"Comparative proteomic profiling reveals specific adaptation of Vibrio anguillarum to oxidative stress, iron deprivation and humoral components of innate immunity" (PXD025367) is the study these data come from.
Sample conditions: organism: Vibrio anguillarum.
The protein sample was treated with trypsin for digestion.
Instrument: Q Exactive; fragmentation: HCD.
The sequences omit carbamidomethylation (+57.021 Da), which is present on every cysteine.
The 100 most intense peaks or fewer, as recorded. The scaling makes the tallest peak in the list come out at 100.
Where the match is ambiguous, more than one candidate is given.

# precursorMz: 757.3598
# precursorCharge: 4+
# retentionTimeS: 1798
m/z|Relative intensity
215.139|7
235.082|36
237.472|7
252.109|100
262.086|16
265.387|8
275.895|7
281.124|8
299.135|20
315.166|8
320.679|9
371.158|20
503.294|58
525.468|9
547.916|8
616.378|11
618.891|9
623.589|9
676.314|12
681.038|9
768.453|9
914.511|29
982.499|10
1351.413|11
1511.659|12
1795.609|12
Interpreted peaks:
ion	m/z
LT internal	215.139
b2-NH3	235.082
b2	252.109
TC internal	262.086
PSN-H2O internal	281.124
PSN internal	299.135
SNL internal	315.166
b3-H2O	371.158
y5	503.294
y6	616.378
y9	914.511
Putative IDs: {"HNHGFM[+15.9949]WNEHLGYVLTCPSNLGTGLR": "uncertain"}